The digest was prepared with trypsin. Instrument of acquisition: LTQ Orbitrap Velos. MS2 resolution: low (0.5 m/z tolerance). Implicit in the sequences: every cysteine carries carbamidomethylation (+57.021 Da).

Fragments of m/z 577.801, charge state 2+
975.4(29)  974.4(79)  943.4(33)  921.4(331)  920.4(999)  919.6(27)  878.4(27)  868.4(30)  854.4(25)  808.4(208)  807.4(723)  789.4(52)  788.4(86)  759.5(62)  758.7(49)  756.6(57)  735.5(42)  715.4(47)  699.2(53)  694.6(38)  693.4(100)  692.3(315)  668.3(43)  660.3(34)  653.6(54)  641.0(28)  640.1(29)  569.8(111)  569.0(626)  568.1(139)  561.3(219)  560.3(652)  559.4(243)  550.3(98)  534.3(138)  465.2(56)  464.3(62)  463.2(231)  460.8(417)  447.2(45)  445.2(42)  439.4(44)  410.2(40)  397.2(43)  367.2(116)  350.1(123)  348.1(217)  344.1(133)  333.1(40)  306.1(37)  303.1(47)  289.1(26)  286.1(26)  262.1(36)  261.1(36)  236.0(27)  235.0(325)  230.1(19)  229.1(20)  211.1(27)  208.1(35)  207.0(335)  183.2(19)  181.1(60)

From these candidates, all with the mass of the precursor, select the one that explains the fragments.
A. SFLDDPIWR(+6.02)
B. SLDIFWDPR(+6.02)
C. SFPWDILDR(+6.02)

Candidate A. The counts of b and y ions that match are 13 for A, 3 for B and 7 for C.

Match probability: 99%
Annotation: 920.4 is y7; 807.4 is y6; 560.3 is b5-H2O or y4-NH3; 569.0 is p-H2O++; 460.8 is y7++; 207.0 is a2; 921.4 is y7 isotope; 235.0 is b2; 692.3 is y5; 463.2 is b4; 348.1 is b3; 808.4 is y6 isotope; 534.3 is y8++; 350.1 is y2-NH3; 367.2 is y2; 693.4 is y5 isotope; 550.3 is a5; 788.4 is b7; 974.4 is b8; 464.3 is b4 isotope; 181.1 is y1; 445.2 is b4-H2O; 975.4 is b8 isotope; 289.1 is y4++